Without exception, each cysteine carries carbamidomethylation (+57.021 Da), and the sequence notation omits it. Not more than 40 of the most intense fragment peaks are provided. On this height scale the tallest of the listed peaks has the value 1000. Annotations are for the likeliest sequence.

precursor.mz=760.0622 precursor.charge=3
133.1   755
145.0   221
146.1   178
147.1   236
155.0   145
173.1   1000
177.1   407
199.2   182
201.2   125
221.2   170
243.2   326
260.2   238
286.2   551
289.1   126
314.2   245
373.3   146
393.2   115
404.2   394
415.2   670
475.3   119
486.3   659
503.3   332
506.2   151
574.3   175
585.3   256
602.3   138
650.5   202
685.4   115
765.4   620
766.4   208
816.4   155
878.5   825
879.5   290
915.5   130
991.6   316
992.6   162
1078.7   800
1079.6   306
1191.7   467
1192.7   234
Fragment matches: 147.1 y1+ +K, 260.2 y2+ +I, 373.3 y3+ +L, 650.5 y5+ +NY, 765.4 y6+ +D, 878.5 y7+ +L, 991.6 y8+ +L, 1078.7 y9+ +S, 1191.7 y10+ +L, 173.1 b1+ +[Carbamyl]-E, 286.2 b2+ +L, 415.2 b3+ +E, 486.3 b4+ +A, 585.3 b5+ +V, 243.2 y2-NH3+, 145.0 a1+, 766.4 y6+ isotope, 879.5 y7+ isotope, 992.6 y8+ isotope, 1079.6 y9+ isotope, 1192.7 y10+ isotope
Candidates:
  [Carbamyl]-ELEAVCQDVLSLLDNYLIK - very likely, 90%
Chemical formula: C100H164N24O34S
Monoisotopic mass: 2277.1563 Da
Precursor mass error: +3.7 ppm
Share of listed intensity explained: 68%
Bond coverage: 14 of 18
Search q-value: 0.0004
Observed mass: 2277.165 Da
Stretches of unproven order: C6-V9, N15-Y16

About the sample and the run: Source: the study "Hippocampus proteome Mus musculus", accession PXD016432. The origin of the sample is Mus musculus. Peptides were produced with trypsin as the protease. Acquisition details: instrument Orbitrap Fusion ETD, fragmentation HCD. Fragments were measured at unit resolution, so match them within 0.5 m/z.